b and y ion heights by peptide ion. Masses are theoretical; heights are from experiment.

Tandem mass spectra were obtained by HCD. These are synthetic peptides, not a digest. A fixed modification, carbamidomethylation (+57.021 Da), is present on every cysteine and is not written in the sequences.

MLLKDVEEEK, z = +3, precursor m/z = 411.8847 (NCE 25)
495.261: 1000 y8(2+), 551.803: 934 y9(2+), 748.336: 459 y6, 438.719: 342 y7(2+)
876.431: 230 y7, 147.113: 153 y1, 245.132: 144 b2, 534.241: 133 y4
633.309: 109 y5, 276.155: 92 y2, 405.198: 62 y3, 989.515: 33 y8
601.338: 29 b5, 700.406: 23 b6, 958.491: 21 b8, 829.449: 18 b7

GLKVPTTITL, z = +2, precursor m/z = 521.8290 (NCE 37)
233.150: 1000 y2, 398.276: 636 b4, 697.424: 378 b7, 132.102: 341 y1
299.208: 116 b3, 810.508: 103 b8, 171.113: 81 b2, 596.377: 70 b6
495.329: 42 b5, 645.382: 36 y6, 349.216: 15 b7(2+), 872.545: 14 y8
911.556: 12 b9, 744.450: 10 y7, 346.234: 8 y3

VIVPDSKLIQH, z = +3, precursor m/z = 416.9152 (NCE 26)
469.259: 1000 y8(2+), 518.793: 700 y9(2+), 213.160: 281 b2, 156.077: 145 y1
937.510: 144 y8, 363.219: 90 y6(2+), 510.303: 77 y4, 840.457: 74 y7
725.430: 67 y6, 575.335: 37 y10(2+), 312.228: 34 b3, 420.732: 27 y7(2+)
397.219: 25 y3, 284.135: 20 y2, 638.398: 11 y5, 319.703: 7 y5(2+)
524.308: 4 b5

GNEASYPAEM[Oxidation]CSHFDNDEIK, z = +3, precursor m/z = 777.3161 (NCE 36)
172.072: 1000 b2, 147.113: 618 y1, 260.197: 484 y2, 854.851: 480 y14(2+)
301.114: 473 b3, 880.405: 390 y7, 733.336: 349 y6, 1017.464: 260 y8
618.309: 256 y5, 1104.496: 118 y9, 706.284: 109 y11(2+), 1264.526: 64 y10

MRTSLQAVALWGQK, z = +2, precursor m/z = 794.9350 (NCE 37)
958.514: 1000 b9, 147.113: 949 y1, 332.193: 832 y3, 1071.598: 812 b10
788.408: 604 b7, 518.272: 562 y4, 887.477: 417 b8, 394.708: 283 b7(2+)
717.371: 226 b6, 1314.699: 173 b12, 275.171: 147 y2

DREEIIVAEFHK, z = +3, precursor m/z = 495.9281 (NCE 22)
643.305: 1000 b5, 631.320: 734 y5, 756.389: 711 b6, 730.388: 680 y6
365.698: 322 y6(2+), 530.221: 213 b4, 560.283: 186 y4, 378.698: 144 b6(2+)
428.232: 140 b7(2+), 422.240: 134 y7(2+), 316.164: 124 y5(2+), 855.457: 120 b7
843.472: 89 y7, 431.240: 73 y3, 670.336: 63 b11(2+), 463.751: 58 b8(2+)
147.113: 47 y1, 284.172: 39 y2, 322.156: 38 b5(2+), 926.494: 16 b8
528.272: 15 b9(2+), 265.614: 12 b4(2+), 1202.605: 12 b10, 1055.537: 11 b9
478.782: 8 y8(2+), 280.645: 7 y4(2+), 601.806: 6 b10(2+)

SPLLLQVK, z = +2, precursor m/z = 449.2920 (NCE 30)
405.776: 1000 y7(2+), 713.492: 820 y6, 600.408: 799 y5, 487.324: 623 y4
185.092: 518 b2, 298.176: 329 b3, 147.113: 254 y1, 374.240: 143 y3
246.181: 112 y2, 411.260: 74 b4, 244.166: 74 y4(2+), 810.545: 40 y7

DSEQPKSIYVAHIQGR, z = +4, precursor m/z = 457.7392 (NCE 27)
456.930: 1000 y12(3+), 472.259: 997 y8(2+), 571.641: 912 y15(3+), 572.317: 823 y10(2+)
542.630: 741 y14(3+), 684.891: 589 y12(2+), 390.727: 417 y7(2+), 305.675: 348 y5(2+)
610.342: 341 y5, 681.379: 308 y6, 341.193: 248 y6(2+), 473.283: 244 y4
203.066: 222 b2, 360.199: 215 y3, 175.119: 192 y1, 528.801: 115 y9(2+)
636.365: 95 y11(2+), 780.448: 67 y7, 772.347: 63 b7, 232.140: 62 y2
499.616: 57 y13(3+), 352.870: 54 y9(3+), 315.175: 51 y8(3+)

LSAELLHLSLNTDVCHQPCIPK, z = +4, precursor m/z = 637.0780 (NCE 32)
244.166: 1000 y2, 811.407: 445 y21(3+), 201.123: 384 b2, 614.333: 338 y5
782.396: 296 y20(3+), 959.967: 218 y16(2+), 834.895: 185 y14(2+), 147.113: 184 y1
640.314: 164 y16(3+), 891.437: 159 y15(2+), 401.203: 153 b4, 440.229: 112 y7(2+)
764.430: 104 b7, 569.778: 100 y9(2+), 1039.481: 99 y8, 879.451: 98 y7
758.717: 77 y19(3+), 742.392: 71 y6, 715.703: 71 y18(3+), 520.244: 70 y8(2+)
1016.509: 63 y17(2+), 514.287: 61 b5, 357.250: 60 y3, 791.379: 56 y13(2+)
678.008: 55 y17(3+), 734.837: 51 y12(2+), 1095.028: 49 b19(2+), 800.400: 33 b21(3+)
596.340: 26 b11(2+), 272.160: 26 b3, 677.816: 24 y11(2+), 704.378: 22 b13(2+)
382.719: 15 b7(2+)

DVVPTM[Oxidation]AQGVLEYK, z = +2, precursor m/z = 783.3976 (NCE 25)
626.816: 1000 y11(2+), 215.103: 221 b2, 1252.624: 172 y11, 676.350: 172 y12(2+)
314.171: 93 b3, 310.176: 43 y2, 907.488: 27 y8, 708.393: 24 y6
552.303: 23 y4, 1054.524: 18 y9, 147.113: 15 y1, 836.451: 14 y7
439.219: 14 y3, 1155.571: 12 y10, 578.289: 10 y10(2+), 527.766: 7 y9(2+)
411.224: 6 b4, 1014.492: 5 b10, 1351.693: 4 y12, 858.403: 4 b8
1256.619: 3 b12

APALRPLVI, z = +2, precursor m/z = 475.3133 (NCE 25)
439.795: 1000 y8(2+), 781.529: 543 y7, 818.525: 332 b8, 409.766: 286 b8(2+)
132.102: 232 y1, 719.456: 222 b7, 169.097: 212 b2, 710.492: 166 y6
360.232: 120 b7(2+), 597.408: 95 y5, 878.582: 95 y8, 509.319: 90 b5
231.170: 88 y2, 240.134: 72 b3, 441.307: 56 y4, 353.218: 19 b4
303.690: 6 b6(2+)